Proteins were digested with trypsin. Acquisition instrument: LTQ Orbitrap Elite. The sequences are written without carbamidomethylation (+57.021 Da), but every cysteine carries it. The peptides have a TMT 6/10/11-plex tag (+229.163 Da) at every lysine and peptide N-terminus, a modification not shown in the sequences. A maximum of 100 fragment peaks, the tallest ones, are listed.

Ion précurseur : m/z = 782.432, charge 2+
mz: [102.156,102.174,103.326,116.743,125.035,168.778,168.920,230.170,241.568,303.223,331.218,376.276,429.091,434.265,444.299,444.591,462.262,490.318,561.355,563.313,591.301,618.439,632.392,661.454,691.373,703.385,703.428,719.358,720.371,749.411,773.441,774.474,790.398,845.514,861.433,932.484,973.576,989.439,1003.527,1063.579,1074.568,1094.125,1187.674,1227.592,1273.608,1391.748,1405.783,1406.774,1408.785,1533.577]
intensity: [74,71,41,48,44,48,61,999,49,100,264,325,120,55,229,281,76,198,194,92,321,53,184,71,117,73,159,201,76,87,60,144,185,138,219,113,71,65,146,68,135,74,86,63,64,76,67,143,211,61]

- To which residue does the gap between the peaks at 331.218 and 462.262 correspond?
  Here the gap is 131.044, a match for methionine (M) with its residue mass of 131.040.

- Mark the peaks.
  376.276 y1
490.318 y2
561.355 y3
632.392 y4
703.428 y5
774.474 y6
845.514 y7
973.576 y8
331.218 b1
462.262 b2
591.301 b3
719.358 b4
790.398 b5
861.433 b6
932.484 b7
303.223 a1
434.265 a2
563.313 a3
230.170 intact tag

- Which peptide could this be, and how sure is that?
  1. TMEQAAAAANK [very strong]

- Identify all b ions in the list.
  b1, b2, b3, b4, b5, b6 and b7.

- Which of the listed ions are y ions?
  y1, y2, y3, y4, y5, y6, y7 and y8.

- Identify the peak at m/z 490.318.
  mz=490.318; ion=y2; description=the last 2 residues (NK), charge 1+